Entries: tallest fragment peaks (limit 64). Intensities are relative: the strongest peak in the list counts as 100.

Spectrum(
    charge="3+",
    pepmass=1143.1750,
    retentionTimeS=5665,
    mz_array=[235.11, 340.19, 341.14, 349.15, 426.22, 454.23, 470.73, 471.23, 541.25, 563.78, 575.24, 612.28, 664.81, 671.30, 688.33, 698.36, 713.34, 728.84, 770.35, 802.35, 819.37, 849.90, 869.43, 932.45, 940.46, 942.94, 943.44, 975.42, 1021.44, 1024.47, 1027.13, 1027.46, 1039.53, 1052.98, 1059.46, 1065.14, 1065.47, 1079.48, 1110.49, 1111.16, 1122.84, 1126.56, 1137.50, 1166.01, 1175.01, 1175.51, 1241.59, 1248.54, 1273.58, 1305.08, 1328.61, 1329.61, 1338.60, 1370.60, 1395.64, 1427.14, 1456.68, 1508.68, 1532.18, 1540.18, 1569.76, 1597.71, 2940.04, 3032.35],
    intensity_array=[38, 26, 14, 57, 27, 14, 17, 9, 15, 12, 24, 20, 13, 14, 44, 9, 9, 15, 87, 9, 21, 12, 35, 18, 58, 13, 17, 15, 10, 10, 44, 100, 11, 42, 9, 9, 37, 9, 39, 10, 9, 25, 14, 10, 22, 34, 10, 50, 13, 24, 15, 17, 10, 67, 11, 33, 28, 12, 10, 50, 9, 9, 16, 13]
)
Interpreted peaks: 235.11 b2, 340.19 PEI internal, 341.14 NPE internal, 349.15 b3, 426.22 y3, 454.23 NPEI internal, 470.73 y9^2, 471.23 PEIM internal, 541.25 y4, 563.78 y11^2, 575.24 b5, 612.28 y5, 664.81 y13^2, 671.30 b6-17, 688.33 b6, 713.34 y6, 728.84 y15^2, 770.35 y7, 802.35 b7-17, 819.37 b7, 849.90 y17^2, 869.43 y8, 932.45 b8, 940.46 y9, 942.94 y19^2, 943.44 y19^2 isotope, 1024.47 y20^2, 1027.13 y29^3, 1027.46 y29^3 isotope, 1039.53 y10, 1052.98 y21^2, 1065.14 y30^3, 1079.48 b9, 1110.49 y22^2, 1126.56 y11, 1137.50 precursor-17^3, 1166.01 y23-18^2, 1175.01 y23^2, 1175.51 y23^2 isotope, 1241.59 y12, 1248.54 y24^2, 1305.08 y25^2, 1328.61 y13, 1329.61 y13 isotope, 1338.60 y26-64^2, 1370.60 y26^2, 1427.14 y27^2, 1456.68 y15, 1540.18 y29^2, 1569.76 y16
Sequence: YANPEIMIM[Oxidation]EN[Deamidated]GYGEELGASDSVAVGTADHNR
Match confidence: confident, 99%
Could also be: none
Elemental formula: C143H219N39O55S2; Calculated mass: 3426.4980 Da; Matched intensity: 88%; Order not fixed by the main ion series: Y1-A2, P4-E5, G14-E15, G18-A19, H30-R32

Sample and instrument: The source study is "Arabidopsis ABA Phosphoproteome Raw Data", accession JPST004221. Organism of origin: Arabidopsis thaliana. Sample conditions: strain: Col-0; genotype: wild type; material: root; treatment: abscisic acid (ABA); dose: 50 µM; time: 0 min; extract: phosphopeptide enrichment (HAMMOC). The peptides come from proteins digested with trypsin. Precursors were fragmented using HCD; instrument: Q Exactive.